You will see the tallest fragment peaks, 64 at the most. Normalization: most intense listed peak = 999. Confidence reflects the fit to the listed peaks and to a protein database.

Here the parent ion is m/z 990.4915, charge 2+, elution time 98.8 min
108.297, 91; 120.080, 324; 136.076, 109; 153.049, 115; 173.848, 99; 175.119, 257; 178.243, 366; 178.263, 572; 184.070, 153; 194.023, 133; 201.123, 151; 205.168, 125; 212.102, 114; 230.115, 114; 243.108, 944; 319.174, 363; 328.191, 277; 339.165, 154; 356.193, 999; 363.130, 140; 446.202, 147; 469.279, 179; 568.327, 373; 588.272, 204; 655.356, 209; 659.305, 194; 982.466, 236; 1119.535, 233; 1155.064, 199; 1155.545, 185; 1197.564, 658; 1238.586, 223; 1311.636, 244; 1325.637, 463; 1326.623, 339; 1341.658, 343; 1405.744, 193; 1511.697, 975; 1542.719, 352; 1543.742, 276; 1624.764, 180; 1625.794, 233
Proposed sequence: NQLIWQSQNNADFFVR
Match confidence: 99%
PTMs: none
Elemental formula: C89H130N26O26
Intensity explained: 51%
Backbone bonds with an ion: 8 of 15
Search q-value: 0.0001
Measured neutral mass: 1978.968 Da
Residues whose order the peaks leave open: N1-Q2, S7-Q8, N9-D12, F13-V15
Matched peaks:
* 120.080 = imm F
* 175.119 = y1+
* 243.108 = b2+
* 339.165 = b3-NH3+
* 356.193 = b3+
* 469.279 = b4+
* 568.327 = y4+
* 655.356 = b5+
* 982.466 = y8+
* 1197.564 = y10+
* 1325.637 = y11+
* 1511.697 = y12+
* 1542.719 = b13-NH3+
* 1624.764 = y13+

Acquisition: Conditions of this sample: organism: Saccharomyces cerevisiae. Protease used: trypsin. Spectra were acquired by HCD fragmentation.